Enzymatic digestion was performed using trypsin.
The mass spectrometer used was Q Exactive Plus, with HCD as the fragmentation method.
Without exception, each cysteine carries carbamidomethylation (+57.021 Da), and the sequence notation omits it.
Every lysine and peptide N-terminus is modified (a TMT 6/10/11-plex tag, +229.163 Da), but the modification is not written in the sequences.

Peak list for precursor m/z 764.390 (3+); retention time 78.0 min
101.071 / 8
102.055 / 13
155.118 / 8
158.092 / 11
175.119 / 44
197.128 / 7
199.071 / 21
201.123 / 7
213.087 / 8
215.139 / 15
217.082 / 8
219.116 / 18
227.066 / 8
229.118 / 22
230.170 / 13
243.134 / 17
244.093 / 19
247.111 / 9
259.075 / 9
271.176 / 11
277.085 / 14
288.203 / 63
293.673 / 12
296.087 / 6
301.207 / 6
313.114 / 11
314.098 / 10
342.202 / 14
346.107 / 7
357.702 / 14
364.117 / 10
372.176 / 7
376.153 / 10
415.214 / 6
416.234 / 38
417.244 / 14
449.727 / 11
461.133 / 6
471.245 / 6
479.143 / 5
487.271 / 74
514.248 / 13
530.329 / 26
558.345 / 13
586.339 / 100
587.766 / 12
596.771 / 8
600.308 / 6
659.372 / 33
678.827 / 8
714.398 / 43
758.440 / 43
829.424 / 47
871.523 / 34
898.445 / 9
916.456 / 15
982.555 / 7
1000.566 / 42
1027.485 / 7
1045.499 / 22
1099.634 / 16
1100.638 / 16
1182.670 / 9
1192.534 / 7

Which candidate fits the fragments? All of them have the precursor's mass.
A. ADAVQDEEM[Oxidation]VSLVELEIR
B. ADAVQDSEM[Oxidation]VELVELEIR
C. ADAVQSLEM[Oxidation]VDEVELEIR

The peptide is ADAVQDSEM[Oxidation]VELVELEIR (B). b and y ions matched to peaks: 13 for A, 18 for B and 11 for C.

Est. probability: 0.99
Explained peaks: 175.119 = y1 +R, 288.203 = y2 +I, 417.244 = y3 +E, 530.329 = y4 +L, 659.372 = y5 +E, 758.440 = y6 +V, 871.523 = y7 +L, 1000.566 = y8 +E, 1099.634 = y9 +V, 301.207 = b1 +A, 416.234 = b2 +D, 487.271 = b3 +A, 586.339 = b4 +V, 714.398 = b5 +Q, 829.424 = b6 +D, 916.456 = b7 +S, 1045.499 = b8 +E, 1192.534 = b9 +M[Oxidation], 158.092 = y1-NH3, 271.176 = y2-NH3, 982.555 = y8-H2O, 1182.670 = y10-CH4SO, 898.445 = b7-H2O, 1027.485 = b8-H2O, 558.345 = a4, 199.071 = internal-SE-H2O, 201.123 = internal-VE-CO, 215.139 = internal-EL-CO, 217.082 = internal-SE, 219.116 = internal-M[Oxidation]V-CO, 229.118 = internal-VE, 243.134 = internal-EL, 244.093 = internal-QD, 247.111 = internal-M[Oxidation]V, 259.075 = internal-EM[Oxidation]-H2O, 277.085 = internal-EM[Oxidation], 342.202 = internal-VEL, 346.107 = internal-SEM[Oxidation]-H2O, 364.117 = internal-SEM[Oxidation], 372.176 = internal-ELE, 376.153 = internal-EM[Oxidation]V, 471.245 = internal-ELVE, 479.143 = internal-DSEM[Oxidation], 101.071 = immonium Q, 102.055 = immonium E, 230.170 = whole tag, 1100.638 = y9 13C